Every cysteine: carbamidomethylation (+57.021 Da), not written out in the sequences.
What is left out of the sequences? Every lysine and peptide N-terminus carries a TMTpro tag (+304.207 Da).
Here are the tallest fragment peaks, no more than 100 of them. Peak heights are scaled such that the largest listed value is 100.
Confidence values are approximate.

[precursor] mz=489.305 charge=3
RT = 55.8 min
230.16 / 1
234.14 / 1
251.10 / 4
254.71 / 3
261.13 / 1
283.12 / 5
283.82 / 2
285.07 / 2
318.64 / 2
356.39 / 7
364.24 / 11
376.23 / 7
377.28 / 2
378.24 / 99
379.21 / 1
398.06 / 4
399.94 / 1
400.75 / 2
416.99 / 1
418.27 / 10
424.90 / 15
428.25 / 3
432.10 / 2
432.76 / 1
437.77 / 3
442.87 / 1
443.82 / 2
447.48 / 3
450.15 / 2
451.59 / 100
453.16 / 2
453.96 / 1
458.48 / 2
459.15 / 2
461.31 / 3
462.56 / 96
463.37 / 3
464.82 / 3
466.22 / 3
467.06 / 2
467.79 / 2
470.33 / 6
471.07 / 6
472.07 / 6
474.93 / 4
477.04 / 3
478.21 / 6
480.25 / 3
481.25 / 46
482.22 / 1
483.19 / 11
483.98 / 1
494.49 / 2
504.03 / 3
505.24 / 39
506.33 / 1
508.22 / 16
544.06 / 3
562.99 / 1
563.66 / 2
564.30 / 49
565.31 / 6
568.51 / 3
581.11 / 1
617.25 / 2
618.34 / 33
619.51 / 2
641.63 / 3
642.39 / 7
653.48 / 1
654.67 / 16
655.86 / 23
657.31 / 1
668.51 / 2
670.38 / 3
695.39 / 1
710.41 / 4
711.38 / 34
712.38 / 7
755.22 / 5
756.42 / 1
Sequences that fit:
1. AEIHFLK [99%]
Mods: only the fixed ones; Monoisotopic mass: 1464.8950 Da; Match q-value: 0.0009; Source protein: Integrin alpha-7 (ITGA7, Q13683); Precursor neutral mass: 1464.893 Da; Residues the ladder does not order: none
Ions assigned:
451.59 b_5++
378.24 b_4++
564.30 y_2+
481.25 y_5++
505.24 b_2+
711.38 y_3+
618.34 b_3+
508.22 b_6++
424.90 y_4++
364.24 y_6+++
483.19 p-H2O+++
376.23 b_1+
712.38 y_3+ iso1
565.31 y_2+ iso1
377.28 b_1+ iso1
619.51 b_3+ iso1
506.33 b_2+ iso1

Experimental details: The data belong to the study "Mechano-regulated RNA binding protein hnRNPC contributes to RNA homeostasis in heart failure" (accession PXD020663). Derived from Homo sapiens. Proteolysis was carried out with trypsin. Acquisition: CID on Orbitrap Fusion Lumos. Low-resolution MS/MS; allow 0.5 m/z on fragment masses.